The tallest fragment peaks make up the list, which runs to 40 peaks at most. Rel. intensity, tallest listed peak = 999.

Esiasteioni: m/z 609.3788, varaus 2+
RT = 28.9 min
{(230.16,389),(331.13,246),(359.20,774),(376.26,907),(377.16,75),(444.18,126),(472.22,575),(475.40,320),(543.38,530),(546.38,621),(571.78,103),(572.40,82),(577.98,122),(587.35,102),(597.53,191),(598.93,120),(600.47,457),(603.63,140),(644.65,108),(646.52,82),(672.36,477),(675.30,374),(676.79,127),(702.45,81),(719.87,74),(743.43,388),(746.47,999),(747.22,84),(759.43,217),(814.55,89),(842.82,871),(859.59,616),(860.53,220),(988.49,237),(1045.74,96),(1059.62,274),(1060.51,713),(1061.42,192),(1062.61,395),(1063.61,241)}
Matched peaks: y1 376.26; y2 475.40; y3 546.38; y4 675.30; y5 746.47; y6 859.59; b1 359.20; b2 472.22; b3 543.38; b4 672.36; b5 743.43; a1 331.13; a2 444.18; p-H2O(2+) 600.47; y1 iso1 377.16; y6 iso1 860.53
Suggested sequence: (tmt)-EIAEAVK(tmt)
Certainty: low, 50%
Alternative assignments: (tmt)-ELAEAVK(tmt) - low, 50%
Leucine and isoleucine cannot be told apart here.

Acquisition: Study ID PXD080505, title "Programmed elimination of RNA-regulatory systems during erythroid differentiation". The study's record names Homo sapiens and Mus musculus. Sorted reticulocytes lysed in urea, reduced/alkylated, chloroform-methanol precipitated, Trypsin/LysC digested, TMT labeled, pooled, basic pH reversed-phase fractionated (12 fractions), nanoLC on Accucore C18, Orbitrap Lumos/Ascend with FAIMS in SPS-MS3 mode. Sample conditions: material: sorted blood reticulocytes; method: TMT multiplexed, SPS-MS3 with FAIMS; fraction: BPRP fraction 12. Proteins were digested with trypsin. Frag. method: CID. MS2 resolution: low (0.5 m/z tolerance).